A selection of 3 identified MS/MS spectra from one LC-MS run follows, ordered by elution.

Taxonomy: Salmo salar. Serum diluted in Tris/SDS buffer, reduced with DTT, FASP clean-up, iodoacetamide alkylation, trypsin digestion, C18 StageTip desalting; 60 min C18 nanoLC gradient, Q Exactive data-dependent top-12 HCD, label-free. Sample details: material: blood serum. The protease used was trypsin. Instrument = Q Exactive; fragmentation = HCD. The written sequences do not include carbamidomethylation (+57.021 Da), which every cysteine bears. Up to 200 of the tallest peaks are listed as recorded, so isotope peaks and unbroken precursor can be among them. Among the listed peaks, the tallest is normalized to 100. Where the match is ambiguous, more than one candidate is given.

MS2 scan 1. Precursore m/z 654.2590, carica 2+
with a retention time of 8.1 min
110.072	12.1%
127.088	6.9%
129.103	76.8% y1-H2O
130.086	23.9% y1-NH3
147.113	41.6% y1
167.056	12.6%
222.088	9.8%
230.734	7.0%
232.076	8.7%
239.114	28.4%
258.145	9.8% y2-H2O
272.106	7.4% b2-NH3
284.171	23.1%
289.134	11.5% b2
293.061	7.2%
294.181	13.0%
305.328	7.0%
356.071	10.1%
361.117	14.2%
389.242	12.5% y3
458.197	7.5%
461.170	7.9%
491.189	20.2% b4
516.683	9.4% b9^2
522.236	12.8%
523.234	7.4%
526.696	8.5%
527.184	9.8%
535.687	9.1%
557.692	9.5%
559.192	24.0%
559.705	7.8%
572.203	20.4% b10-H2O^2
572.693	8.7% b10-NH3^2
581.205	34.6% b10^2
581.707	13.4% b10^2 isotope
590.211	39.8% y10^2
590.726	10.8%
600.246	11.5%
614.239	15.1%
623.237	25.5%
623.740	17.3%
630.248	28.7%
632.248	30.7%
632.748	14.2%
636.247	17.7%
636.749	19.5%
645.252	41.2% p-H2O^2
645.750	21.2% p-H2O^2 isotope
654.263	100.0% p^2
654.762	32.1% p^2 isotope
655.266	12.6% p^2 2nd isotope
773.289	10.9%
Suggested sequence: KCSDSTSDLEK, carrying a calcium ion in place of two protons (+37.947 Da) at an undetermined site
Estimated probability: 90%
Precursor neutral mass: 1306.503 Da

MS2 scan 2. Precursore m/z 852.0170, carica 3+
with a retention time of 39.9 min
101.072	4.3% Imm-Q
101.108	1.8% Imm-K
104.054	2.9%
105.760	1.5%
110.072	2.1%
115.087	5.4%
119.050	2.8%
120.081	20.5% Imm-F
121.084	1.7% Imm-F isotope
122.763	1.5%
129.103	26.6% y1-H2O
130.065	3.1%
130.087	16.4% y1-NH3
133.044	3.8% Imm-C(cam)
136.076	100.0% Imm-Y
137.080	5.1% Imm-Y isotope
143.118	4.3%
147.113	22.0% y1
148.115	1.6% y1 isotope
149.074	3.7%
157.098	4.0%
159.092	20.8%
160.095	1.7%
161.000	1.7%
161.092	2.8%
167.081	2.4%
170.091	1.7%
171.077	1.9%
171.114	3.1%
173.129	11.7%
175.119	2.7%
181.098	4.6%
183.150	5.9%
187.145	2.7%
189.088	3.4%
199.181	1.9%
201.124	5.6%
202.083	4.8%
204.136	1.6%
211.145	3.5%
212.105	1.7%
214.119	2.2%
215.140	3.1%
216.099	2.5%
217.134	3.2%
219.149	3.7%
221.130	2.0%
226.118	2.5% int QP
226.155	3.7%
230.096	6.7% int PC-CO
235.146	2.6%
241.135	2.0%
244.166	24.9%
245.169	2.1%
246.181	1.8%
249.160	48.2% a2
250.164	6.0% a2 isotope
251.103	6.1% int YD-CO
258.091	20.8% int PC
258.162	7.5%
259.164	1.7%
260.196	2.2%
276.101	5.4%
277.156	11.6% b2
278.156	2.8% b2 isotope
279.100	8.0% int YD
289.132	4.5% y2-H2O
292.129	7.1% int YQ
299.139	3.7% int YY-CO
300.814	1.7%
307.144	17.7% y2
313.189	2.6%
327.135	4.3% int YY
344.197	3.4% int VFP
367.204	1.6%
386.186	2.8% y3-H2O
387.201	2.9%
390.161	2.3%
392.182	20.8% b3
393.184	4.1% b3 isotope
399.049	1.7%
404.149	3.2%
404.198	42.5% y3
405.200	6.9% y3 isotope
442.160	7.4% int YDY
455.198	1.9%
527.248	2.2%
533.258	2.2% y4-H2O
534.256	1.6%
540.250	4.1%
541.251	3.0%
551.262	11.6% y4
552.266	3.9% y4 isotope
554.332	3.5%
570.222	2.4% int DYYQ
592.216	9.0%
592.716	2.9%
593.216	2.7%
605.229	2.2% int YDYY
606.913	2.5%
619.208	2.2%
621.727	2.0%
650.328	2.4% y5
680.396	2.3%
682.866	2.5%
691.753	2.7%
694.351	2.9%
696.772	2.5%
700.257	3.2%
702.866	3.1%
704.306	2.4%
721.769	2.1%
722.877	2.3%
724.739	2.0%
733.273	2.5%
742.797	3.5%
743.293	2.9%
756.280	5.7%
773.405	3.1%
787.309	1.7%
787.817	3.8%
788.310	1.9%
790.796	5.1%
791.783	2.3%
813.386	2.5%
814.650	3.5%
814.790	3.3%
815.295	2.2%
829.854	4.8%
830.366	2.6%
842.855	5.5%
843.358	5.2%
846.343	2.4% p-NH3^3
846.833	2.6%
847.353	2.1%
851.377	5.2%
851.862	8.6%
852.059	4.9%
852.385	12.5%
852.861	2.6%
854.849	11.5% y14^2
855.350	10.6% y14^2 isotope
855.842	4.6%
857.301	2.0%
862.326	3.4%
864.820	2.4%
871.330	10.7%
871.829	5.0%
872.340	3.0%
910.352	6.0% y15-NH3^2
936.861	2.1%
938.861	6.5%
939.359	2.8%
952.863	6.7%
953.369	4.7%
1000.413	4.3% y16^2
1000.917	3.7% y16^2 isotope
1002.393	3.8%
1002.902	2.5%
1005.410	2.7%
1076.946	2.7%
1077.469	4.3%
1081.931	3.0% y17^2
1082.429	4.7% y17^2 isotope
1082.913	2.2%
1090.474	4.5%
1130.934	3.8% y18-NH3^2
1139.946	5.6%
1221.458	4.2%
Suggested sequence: IYDYYQPSDQAETEYVFPCK with a calcium ion in place of two protons (+37.947 Da) (unlocalised)
Estimated probability: 90%
Precursor neutral mass: 2553.029 Da

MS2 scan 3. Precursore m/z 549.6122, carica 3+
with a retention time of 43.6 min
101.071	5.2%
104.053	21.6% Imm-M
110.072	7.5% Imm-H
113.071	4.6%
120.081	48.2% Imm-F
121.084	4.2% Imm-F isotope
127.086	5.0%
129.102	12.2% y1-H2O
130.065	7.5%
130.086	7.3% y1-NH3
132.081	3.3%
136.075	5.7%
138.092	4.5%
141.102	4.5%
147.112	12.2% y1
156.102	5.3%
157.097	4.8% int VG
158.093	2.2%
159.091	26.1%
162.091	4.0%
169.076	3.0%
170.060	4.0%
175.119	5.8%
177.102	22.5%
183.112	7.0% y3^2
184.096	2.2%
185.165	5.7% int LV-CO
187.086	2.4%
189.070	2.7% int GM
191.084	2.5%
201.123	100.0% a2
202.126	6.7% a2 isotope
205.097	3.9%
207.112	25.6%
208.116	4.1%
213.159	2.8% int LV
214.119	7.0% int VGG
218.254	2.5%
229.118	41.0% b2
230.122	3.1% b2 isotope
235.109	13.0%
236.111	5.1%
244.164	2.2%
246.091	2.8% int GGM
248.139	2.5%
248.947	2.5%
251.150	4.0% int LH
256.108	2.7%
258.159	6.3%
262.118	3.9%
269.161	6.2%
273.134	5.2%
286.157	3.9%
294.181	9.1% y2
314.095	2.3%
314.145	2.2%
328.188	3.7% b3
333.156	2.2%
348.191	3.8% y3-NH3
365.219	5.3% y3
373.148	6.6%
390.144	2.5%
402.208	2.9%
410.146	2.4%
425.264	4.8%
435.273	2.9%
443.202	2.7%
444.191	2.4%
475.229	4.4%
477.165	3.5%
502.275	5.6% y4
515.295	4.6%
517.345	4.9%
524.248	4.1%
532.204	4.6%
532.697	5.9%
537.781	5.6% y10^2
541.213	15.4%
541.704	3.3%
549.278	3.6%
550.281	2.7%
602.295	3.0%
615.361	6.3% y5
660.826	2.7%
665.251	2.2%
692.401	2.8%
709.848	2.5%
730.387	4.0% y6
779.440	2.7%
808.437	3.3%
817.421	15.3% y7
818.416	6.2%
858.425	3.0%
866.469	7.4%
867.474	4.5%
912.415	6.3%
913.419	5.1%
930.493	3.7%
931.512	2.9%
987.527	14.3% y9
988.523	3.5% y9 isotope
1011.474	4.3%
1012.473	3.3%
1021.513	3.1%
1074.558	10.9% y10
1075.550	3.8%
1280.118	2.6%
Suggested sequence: DLVGGMSGLSDLHAFK
Estimated probability: 99%
Error: +0.8 ppm
Bonds covered: 11 of 15
Precursor neutral mass: 1645.815 Da
Specificity: one end was not made by the enzyme